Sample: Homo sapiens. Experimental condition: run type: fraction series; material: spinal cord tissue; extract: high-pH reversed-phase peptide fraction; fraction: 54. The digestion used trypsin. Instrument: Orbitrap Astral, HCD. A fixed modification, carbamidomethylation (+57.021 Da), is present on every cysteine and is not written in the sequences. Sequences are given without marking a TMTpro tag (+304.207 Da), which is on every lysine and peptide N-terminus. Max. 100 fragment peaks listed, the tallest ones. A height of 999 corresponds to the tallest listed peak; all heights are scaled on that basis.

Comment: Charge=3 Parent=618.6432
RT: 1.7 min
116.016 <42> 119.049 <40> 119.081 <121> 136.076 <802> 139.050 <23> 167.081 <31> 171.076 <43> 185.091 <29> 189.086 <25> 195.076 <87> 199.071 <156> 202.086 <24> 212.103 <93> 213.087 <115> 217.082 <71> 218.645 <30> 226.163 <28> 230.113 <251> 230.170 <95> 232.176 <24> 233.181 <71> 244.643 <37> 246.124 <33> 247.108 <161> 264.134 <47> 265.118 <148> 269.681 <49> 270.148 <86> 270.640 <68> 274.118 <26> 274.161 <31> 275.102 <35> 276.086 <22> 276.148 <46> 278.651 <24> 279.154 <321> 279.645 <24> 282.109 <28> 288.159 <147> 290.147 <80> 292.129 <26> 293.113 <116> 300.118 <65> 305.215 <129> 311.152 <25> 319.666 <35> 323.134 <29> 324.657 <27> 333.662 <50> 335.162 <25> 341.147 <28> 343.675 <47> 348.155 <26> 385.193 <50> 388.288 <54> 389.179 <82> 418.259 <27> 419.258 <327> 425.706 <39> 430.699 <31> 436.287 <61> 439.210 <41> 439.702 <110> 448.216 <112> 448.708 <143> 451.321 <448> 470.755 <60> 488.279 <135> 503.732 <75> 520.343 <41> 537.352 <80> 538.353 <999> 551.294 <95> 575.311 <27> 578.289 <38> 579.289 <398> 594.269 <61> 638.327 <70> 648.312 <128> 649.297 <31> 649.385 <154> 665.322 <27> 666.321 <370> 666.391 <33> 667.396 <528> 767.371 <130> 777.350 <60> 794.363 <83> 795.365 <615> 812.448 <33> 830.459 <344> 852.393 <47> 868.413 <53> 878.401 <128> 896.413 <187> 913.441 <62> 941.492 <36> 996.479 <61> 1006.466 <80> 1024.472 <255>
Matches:
* NCSETQYESK	99%
Elemental formula: C65[13C]14H126N16[15N]4O28S | Calculated mass: 1852.9122 Da | Mass error: -2.4 ppm | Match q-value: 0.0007 | Source protein: 14-3-3 protein gamma (YWHAG, P61981) | Residues: 111-120 | Protein's organism: Homo sapiens | Order not shown by the fragments: none
Identified fragments: immonium Y at 136.076, int. SE-CO at 189.086, int. SE-H2O at 199.071, int. TQ-H2O at 212.103, int. SE at 217.082, y1++ at 226.163, int. TQ at 230.113, int. QY-CO at 264.134, int. YE-CO at 265.118, y2++ at 269.681, int. YE-H2O at 275.102, int. QY at 292.129, int. YE at 293.113, tag ion at 305.215, b1 at 419.258, y1 at 451.321, y5-H2O++ at 470.755, y2-H2O at 520.343, y2 at 538.353, a2 at 551.294, b2 at 579.289, y8++ at 638.327, b3-H2O at 648.312, b3-NH3 at 649.297, y3-H2O at 649.385, b3 at 666.321, y3 at 667.396, a4 at 767.371, b4-H2O at 777.350, b4 at 795.365, y4-H2O at 812.448, y4 at 830.459, a5 at 868.413, b5-H2O at 878.401, b5 at 896.413, y5-NH3 at 941.492, a6 at 996.479, b6-H2O at 1006.466, b6 at 1024.472